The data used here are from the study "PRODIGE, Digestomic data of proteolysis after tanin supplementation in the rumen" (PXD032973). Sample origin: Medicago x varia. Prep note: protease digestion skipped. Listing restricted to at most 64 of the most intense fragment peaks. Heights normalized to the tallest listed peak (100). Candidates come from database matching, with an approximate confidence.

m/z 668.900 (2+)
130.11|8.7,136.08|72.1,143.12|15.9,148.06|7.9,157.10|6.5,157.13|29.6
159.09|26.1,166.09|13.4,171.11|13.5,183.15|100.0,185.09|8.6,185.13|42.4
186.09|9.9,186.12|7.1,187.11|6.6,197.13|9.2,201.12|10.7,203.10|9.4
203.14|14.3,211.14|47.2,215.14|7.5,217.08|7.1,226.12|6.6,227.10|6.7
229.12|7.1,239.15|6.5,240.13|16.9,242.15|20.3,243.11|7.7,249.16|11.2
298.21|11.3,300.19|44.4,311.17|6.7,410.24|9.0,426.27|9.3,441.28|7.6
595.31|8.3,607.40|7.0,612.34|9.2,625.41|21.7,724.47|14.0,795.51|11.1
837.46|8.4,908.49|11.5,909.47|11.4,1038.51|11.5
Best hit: LALQKAVANQPIA (confident, 99%)
Modified residues: none
Elemental formula: C60H105N17O17
Matched intensity: 32%
Cleavages seen: 8 of 12
Precursor neutral mass: 1335.785 Da
Residues whose order the peaks leave open: L1-A2, K5-A6, N9-Q10, I12-A13
Assigned peaks:
y3: 300.19
b2: 185.13
a2: 157.13
b6: 625.41
int. AVA: 242.15
y2: 203.14
b7: 724.47
b3: 298.21
b8: 795.51
b4: 426.27
y4-H2O: 410.24
int. ALQK: 441.28
b6-H2O: 607.40